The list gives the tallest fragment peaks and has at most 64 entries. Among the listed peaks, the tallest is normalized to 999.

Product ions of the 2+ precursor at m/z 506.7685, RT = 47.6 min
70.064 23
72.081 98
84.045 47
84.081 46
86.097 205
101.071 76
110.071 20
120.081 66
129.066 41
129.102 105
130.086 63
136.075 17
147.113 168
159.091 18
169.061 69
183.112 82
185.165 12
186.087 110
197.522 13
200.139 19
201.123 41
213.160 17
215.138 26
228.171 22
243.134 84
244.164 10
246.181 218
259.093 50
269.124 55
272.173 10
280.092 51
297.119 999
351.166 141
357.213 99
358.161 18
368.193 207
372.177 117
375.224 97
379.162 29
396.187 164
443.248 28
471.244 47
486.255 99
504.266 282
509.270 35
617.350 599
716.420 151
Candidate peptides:
1. (-17.03)-QGQVLEEVK, 99%
PTMs: cyclisation to pyroglutamate on the N-terminus; Calculated mass: 1011.5237 Da; Intensity explained: 89%; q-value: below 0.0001; Source protein: 40S ribosomal protein S8 (SMACR_06264, A0A8S8ZEW7); Taxon: Sordaria macrospora; Measured neutral mass: 1011.522 Da
Explained peaks:
70.064 23 n/a
72.081 98 Imm-V
84.045 47 a(1)
84.081 46 Imm-K-NH3
86.097 205 Imm-L/I
101.071 76 Imm-Q
110.071 20 n/a
120.081 66 n/a
129.066 41 n/a
129.102 105 y(1)-H2O
130.086 63 y(1)-NH3
136.075 17 n/a
147.113 168 y(1)
159.091 18 n/a
169.061 69 b(2)
183.112 82 n/a
185.165 12 internal VL-CO
186.087 110 internal GQ
197.522 13 n/a
200.139 19 n/a
201.123 41 n/a
213.160 17 internal VL
215.138 26 internal LE-CO
228.171 22 y(2)-H2O
243.134 84 internal LE
244.164 10 n/a
246.181 218 y(2)
259.093 50 internal EE
269.124 55 a(3)
272.173 10 n/a
280.092 51 b(3)-NH3
297.119 999 b(3)
351.166 141 n/a
357.213 99 y(3)-H2O
358.161 18 internal EEV
368.193 207 a(4)
372.177 117 internal LEE
375.224 97 y(3)
379.162 29 b(4)-NH3
396.187 164 b(4)
443.248 28 n/a
471.244 47 internal VLEE
486.255 99 y(4)-H2O
504.266 282 y(4)
509.270 35 b(5)
617.350 599 y(5)
716.420 151 y(6)

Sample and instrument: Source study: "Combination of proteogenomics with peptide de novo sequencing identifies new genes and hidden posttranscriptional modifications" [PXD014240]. Organism of origin: Sordaria macrospora. Experimental condition: strain: R19027 (wild type); genotype: wild type; genome: PRJNA391581; material: mycelium; time: 7 days; medium: BMM liquid medium; method: trypsin digestion, pH 8. Digestion was done with trypsin.